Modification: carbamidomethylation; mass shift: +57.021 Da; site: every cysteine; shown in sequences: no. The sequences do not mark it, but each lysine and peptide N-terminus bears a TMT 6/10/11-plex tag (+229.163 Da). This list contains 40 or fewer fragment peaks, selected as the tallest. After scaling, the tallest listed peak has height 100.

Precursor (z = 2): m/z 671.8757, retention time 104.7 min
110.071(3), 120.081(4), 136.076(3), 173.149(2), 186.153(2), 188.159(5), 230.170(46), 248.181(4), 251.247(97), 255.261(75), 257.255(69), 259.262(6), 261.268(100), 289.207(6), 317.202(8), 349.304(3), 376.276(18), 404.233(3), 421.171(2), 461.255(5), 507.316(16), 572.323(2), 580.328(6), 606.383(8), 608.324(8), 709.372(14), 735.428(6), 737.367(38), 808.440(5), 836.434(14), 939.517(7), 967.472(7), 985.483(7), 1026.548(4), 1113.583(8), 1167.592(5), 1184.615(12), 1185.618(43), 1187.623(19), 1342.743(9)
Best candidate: SSGFEVMK
Assignment confidence: near certain
Calculated mass: 1341.7368 Da | Precursor mass error: +0.0 ppm | Matched intensity: 33% | Bond coverage: 7 of 7 | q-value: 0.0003 | Protein match: Phenylalanyl-tRNA synthetase beta chain (MGAL_10B012203, A0A8B6DZJ3) | Location: 225-232 | Organism: Mytilus galloprovincialis | Observed mass: 1341.737 Da | Order taken from the database: none
Annotation: 376.276: y1 | 507.316: y2 | 606.383: y3 | 735.428: y4 | 939.517: y6 | 1026.548: y7 | 317.202: b1 | 404.233: b2 | 461.255: b3 | 608.324: b4 | 737.367: b5 | 836.434: b6 | 967.472: b7 | 289.207: a1 | 580.328: a4 | 709.372: a5 | 808.440: a6 | 1342.743: precursor | 421.171: int SGFE | 120.081: Imm-F | 230.170: cleaved tag

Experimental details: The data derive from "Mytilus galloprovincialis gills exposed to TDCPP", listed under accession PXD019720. This sample is of Mytilus galloprovincialis origin. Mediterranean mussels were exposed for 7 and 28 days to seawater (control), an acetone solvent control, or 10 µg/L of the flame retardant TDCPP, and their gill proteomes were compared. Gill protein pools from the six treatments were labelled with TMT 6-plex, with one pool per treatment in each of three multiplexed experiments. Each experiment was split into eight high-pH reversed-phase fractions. Recorded for this sample: run type: fraction series; material: gills; mixed conditions: control, solvent control (acetone) and TDCPP 10 µg/L at 7 and 28 days; extract: high pH reversed-phase peptide fraction; fraction: fraction 5. Digest: trypsin. Instrument of acquisition: LTQ Orbitrap Elite.